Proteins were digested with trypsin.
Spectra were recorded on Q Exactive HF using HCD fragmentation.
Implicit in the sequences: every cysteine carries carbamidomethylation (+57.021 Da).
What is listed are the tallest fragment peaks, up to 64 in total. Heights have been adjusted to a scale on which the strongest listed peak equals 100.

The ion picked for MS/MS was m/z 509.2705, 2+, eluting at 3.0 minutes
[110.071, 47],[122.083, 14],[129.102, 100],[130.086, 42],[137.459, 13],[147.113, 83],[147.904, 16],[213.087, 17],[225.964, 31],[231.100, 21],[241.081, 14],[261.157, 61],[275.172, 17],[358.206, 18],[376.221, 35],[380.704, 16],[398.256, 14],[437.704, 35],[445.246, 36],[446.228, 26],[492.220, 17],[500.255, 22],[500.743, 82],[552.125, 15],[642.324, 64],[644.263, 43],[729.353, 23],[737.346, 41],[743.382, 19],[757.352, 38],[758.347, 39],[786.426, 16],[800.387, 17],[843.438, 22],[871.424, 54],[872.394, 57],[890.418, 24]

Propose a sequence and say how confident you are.
RLQEDTGAK, near certain, 98%

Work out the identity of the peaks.
y1-H2O = 129.102 | y1 = 147.113 | b5 = 642.324 | b8 = 871.424 | y1-NH3 = 130.086 | y4 = 376.221 | a8 = 843.438 | precursor-H2O²⁺ = 500.255 | b6 = 743.382 | y4-H2O = 358.206 | b7 = 800.387 | y3 = 275.172 | b3 = 398.256

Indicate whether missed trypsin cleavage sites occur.
Count: 1. Location: after R1.

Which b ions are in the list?
b3, b5, b6, b7 and b8.

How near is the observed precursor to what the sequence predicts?
Expected m/z 509.2698; deviation +1.3 ppm.

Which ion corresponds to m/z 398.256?
At m/z 398.256 the ion is b3, which denotes the first 3 residues (RLQ), charge 1+.